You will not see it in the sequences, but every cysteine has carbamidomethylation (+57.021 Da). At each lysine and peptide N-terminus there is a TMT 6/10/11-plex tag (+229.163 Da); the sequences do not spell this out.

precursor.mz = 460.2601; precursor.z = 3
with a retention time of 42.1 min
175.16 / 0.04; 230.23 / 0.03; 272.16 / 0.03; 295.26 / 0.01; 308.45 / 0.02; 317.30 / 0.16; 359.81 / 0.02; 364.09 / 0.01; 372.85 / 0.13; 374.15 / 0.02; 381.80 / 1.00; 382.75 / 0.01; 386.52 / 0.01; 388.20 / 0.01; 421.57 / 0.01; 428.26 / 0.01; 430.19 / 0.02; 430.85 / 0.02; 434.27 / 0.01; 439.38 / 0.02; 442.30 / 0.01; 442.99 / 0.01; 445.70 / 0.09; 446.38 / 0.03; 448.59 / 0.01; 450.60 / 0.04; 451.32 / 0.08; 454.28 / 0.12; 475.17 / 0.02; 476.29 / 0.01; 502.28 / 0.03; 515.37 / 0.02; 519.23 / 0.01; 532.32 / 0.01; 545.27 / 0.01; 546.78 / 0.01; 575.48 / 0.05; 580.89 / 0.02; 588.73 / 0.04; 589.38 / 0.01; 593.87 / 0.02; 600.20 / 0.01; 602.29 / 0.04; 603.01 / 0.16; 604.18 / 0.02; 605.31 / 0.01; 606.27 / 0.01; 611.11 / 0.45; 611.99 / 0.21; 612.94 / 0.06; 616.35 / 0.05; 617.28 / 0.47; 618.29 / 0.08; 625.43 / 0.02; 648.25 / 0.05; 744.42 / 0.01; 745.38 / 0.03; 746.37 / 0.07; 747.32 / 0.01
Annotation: 175.16 [y1 +R], 317.30 [y3++ +TK], 381.80 [y4++ +E], 374.15 [b2 +GS], 502.28 [b3 +Q], 617.28 [b4 +D], 746.37 [b5 +E], 603.01 [b7++ +TK], 515.37 [y2-NH3], 616.35 [y3-NH3], 372.85 [y4-H2O++], 454.28 [p-H2O+++], 618.29 [b4 13C], 747.32 [b5 13C]
What it could be: {"GSQDETKR": "near certain, 99%"}
Mods: only the fixed ones
Calculated monoisotopic mass: 1377.7618 Da

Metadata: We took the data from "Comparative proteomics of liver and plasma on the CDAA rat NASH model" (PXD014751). The biological source of the sample is Rattus norvegicus. Experimental condition: strain: Han Wistar (RjHan:WI); time: 12 weeks on diet; diet: CDAA and CSAA animals mixed in one TMT plex. The protein sample was treated with trypsin for digestion. The instrument in this experiment was Orbitrap Fusion Lumos; ions were fragmented by CID. MS2 resolution: low (0.5 m/z tolerance).